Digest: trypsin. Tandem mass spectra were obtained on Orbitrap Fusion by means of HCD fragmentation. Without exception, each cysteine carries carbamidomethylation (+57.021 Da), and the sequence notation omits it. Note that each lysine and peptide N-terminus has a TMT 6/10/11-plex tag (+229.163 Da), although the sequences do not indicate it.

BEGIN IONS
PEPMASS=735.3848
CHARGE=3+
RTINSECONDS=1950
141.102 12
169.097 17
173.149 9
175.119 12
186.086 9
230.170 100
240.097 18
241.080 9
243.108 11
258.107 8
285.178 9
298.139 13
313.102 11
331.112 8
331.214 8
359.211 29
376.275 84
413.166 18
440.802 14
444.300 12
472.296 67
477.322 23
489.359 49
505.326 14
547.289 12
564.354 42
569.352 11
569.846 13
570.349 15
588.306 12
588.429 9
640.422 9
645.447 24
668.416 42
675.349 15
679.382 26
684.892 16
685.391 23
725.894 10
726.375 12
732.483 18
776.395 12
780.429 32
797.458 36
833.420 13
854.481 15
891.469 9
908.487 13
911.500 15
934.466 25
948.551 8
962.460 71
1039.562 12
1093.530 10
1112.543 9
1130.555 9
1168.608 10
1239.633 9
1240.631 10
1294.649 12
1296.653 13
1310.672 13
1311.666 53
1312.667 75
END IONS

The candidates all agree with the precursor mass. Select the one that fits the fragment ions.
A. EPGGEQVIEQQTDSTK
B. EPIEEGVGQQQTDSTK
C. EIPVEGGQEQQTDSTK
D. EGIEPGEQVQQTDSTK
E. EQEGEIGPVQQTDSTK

C. The number of matched b and y ions is 10 for A, 10 for B, 16 for C, 9 for D and 9 for E.

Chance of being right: 99%
Assignments: 230.170 -> whole tag, 376.275 -> y1, 472.296 -> b2, 668.416 -> b4, 564.354 -> y3, 797.458 -> b5, 780.429 -> y5, 359.211 -> b1, 679.382 -> y4, 477.322 -> y2, 854.481 -> b6, 911.500 -> b7, 908.487 -> y6, 1296.653 -> b10, 1039.562 -> b8, 444.300 -> a2, 243.108 -> GGQ internal, 569.352 -> b3, 1168.608 -> b9, 640.422 -> a4, 331.214 -> a1